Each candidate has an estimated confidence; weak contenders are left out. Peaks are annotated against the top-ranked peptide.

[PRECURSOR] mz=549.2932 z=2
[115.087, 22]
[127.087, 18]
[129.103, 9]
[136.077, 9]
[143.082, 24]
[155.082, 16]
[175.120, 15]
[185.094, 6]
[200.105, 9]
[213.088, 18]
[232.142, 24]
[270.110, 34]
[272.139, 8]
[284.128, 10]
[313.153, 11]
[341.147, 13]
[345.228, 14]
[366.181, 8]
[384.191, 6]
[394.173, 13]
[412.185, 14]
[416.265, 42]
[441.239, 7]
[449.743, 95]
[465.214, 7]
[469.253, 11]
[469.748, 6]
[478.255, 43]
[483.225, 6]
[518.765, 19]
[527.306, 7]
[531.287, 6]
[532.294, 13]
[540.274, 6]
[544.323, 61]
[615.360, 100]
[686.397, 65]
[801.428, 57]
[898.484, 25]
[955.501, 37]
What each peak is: 175.120 y1 +R | 232.142 y2 +G | 345.228 y3 +L | 416.265 y4 +A | 544.323 y5 +Q | 615.360 y6 +A | 686.397 y7 +A | 801.428 y8 +D | 898.484 y9 +P | 449.743 y9²⁺ | 955.501 y10 +G | 478.255 y10²⁺ | 143.082 b2 +AA | 200.105 b3 +G | 412.185 b5 +PD | 483.225 b6 +A | 469.253 y10-H2O²⁺ | 394.173 b5-H2O | 465.214 b6-H2O | 115.087 a2 | 384.191 a5 | 127.087 int(GP-CO) | 155.082 int(GP) | 185.094 int(PD-CO) | 213.088 int(PD) | 270.110 int(GPD) | 284.128 int(PDA) | 341.147 int(AGPD)
Best candidate: AAGPDAAQALGR (confidence 0.99)
Elemental formula: C45H76N16O16

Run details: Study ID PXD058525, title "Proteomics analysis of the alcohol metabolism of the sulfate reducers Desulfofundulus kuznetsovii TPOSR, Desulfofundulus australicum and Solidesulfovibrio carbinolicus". The peptides result from digestion with trypsin. Peptides were fragmented with HCD and the spectra were recorded on Orbitrap Exploris 480.